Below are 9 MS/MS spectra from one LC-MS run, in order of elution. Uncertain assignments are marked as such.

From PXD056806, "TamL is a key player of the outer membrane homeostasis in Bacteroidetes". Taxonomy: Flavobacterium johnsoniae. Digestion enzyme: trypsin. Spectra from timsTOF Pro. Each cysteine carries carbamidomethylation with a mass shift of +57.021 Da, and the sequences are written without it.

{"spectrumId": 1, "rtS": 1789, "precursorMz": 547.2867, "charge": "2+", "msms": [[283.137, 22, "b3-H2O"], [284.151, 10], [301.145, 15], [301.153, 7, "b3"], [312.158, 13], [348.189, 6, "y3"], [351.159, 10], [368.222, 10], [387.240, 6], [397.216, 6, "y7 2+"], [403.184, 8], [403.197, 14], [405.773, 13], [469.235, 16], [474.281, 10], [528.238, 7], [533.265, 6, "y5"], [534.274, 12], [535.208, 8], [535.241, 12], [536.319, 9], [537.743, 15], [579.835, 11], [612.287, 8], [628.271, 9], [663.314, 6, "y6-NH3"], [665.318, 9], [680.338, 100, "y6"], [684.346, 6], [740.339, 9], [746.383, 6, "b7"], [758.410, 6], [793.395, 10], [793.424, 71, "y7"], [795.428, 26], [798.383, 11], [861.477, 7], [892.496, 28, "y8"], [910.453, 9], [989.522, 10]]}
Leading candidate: NSVLFANSNK
Confidence in the match: very high, 99%
PTMs: none
Order taken from the database: N1-S2, A6-N7, S8-K10

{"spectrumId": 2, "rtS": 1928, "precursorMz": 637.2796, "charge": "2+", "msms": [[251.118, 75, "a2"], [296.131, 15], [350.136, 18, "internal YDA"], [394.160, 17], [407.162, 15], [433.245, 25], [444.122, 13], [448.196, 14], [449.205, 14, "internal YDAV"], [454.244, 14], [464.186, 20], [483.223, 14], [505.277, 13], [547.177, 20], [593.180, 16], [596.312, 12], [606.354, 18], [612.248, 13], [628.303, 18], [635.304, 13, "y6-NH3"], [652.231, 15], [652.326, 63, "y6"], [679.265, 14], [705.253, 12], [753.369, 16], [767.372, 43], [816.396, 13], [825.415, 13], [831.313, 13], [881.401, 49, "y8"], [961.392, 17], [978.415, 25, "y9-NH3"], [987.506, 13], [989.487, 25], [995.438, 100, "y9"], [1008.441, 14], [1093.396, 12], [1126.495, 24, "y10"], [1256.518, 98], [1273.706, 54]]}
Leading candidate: FMNDNGYDAVK
Confidence in the match: high, 90%
PTMs: none
Order taken from the database: D4-N5, G6-K11

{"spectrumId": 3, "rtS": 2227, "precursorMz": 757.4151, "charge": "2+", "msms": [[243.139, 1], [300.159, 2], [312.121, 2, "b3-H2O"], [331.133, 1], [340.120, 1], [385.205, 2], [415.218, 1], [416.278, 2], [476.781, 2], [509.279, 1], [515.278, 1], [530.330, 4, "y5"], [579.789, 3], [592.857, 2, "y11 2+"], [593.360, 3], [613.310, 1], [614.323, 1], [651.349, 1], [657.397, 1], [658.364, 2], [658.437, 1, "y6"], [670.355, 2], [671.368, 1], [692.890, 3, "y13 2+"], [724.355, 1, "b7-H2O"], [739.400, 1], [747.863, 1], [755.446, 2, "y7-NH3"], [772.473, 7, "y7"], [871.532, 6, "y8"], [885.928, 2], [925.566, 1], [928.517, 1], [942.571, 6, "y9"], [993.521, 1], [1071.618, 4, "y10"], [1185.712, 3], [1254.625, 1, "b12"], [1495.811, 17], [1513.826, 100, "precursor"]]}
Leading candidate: EAELEAVNKNGVLK
Confidence in the match: very high, 99%
PTMs: none
Order taken from the database: A2-E3, N10-V12, L13-K14

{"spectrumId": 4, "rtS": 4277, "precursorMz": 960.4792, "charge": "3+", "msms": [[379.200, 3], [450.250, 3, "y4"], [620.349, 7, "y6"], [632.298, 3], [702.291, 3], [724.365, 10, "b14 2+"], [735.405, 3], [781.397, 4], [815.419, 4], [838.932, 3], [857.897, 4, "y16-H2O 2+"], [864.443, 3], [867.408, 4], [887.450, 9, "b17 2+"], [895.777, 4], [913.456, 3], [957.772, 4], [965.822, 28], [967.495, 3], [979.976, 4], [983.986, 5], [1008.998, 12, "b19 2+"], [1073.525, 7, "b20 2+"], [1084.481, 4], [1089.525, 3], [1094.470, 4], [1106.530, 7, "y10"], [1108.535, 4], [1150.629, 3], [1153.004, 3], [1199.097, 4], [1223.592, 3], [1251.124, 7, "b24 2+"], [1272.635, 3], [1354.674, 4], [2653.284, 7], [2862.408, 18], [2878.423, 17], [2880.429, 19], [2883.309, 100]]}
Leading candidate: VVVGANHEDIIGDQLNVNEENGLAGFR
Confidence in the match: high, 90%
PTMs: none
Order taken from the database: V1-Q14, L15-V17, N18-E19, G22-L23, G25-R27

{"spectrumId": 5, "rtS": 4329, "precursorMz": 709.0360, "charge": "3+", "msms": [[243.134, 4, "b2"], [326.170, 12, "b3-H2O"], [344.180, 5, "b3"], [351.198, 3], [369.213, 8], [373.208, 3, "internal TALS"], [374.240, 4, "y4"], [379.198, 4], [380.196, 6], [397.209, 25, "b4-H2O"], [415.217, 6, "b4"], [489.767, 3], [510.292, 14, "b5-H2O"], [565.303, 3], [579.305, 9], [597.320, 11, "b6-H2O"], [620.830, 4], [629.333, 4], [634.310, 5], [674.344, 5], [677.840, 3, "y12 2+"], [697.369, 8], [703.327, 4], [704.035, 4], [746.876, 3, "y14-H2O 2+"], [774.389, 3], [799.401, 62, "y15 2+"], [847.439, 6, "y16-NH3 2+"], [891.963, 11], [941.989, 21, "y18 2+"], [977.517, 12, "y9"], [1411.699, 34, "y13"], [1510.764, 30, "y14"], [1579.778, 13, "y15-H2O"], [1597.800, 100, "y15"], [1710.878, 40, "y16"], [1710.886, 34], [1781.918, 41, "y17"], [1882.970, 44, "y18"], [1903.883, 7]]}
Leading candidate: ELTALSVGDYVTHIDHGIGK
Confidence in the match: high, 90%
PTMs: none
Order taken from the database: E1-L2, D9-V11, T12-H16, G17-K20

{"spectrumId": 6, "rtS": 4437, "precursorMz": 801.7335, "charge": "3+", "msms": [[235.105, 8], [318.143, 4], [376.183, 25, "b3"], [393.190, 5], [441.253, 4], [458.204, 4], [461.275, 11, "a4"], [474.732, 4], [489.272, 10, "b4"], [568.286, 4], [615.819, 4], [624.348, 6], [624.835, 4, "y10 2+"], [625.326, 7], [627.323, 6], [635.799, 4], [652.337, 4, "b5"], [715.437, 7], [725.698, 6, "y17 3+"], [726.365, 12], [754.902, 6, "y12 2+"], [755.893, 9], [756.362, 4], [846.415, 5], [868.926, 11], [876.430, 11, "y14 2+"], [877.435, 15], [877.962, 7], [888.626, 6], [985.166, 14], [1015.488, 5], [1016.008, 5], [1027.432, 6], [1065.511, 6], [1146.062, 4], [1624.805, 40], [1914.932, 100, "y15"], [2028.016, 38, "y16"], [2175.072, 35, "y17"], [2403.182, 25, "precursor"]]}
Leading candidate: IDFIYQDPYPILKDDTQYR
Confidence in the match: high, 90%
PTMs: none
Order taken from the database: I1-D2, Q6-D7, P8-Y9, P10-R19

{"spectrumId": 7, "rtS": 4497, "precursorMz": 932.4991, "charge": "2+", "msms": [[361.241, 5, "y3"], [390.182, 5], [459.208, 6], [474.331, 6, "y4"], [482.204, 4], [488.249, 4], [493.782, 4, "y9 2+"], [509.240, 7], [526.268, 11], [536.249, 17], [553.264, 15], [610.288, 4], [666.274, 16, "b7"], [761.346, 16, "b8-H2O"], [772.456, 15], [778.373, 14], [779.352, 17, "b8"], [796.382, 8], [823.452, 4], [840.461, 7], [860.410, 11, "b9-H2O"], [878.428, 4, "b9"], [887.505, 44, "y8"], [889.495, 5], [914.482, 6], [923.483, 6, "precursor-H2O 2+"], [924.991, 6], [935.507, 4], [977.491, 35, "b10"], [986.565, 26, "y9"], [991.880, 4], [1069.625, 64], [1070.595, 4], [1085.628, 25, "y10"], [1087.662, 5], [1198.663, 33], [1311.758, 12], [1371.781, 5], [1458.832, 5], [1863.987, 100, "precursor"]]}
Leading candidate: FSGTTGDIVVPNMAITIK
Confidence in the match: high, 90%
PTMs: none
Order taken from the database: F1-D7, P11-A14, T16-K18
Another precursor seems to contribute: SVGYFIEPTVIVTTNPK, charge 2, m/z 933.01; its peaks: y7 at 772.456 | b7 at 796.382 | y10 at 1069.625 | y11 at 1198.663

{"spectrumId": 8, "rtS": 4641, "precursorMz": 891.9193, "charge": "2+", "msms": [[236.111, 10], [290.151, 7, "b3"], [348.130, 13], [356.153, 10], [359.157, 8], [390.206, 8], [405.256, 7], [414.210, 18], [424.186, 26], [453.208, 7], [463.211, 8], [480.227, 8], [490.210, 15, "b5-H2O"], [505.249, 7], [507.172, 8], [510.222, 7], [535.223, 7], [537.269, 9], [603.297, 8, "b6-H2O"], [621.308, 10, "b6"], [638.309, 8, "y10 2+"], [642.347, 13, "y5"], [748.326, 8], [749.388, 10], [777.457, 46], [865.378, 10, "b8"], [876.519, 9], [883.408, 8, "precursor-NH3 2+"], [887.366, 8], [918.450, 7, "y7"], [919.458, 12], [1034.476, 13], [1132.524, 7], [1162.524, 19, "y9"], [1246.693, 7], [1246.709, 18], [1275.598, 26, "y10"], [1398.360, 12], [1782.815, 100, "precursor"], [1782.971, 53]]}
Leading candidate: AAFSMLEDFEMNLHK
Confidence in the match: high, 90%
PTMs: none
Order taken from the database: A1-F3, S4-M5, E7-D8, F9-E10, M11-K15

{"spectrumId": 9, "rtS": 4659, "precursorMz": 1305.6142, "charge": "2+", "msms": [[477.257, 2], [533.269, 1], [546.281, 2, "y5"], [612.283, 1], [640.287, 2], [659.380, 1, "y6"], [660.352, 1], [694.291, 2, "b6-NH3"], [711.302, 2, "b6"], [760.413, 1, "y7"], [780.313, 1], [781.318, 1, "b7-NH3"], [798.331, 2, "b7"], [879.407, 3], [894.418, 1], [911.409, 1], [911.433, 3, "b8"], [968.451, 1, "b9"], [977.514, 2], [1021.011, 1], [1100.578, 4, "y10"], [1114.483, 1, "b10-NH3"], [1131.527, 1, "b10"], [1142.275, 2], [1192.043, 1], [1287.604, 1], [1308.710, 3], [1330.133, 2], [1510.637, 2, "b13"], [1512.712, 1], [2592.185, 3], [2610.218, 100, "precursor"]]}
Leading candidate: NNTFYASLGYYTDPGWTLADNVK
Confidence in the match: low, 45%
Runners-up: NNTFYASLGYYTDPGWTIADNVK [low, 45%]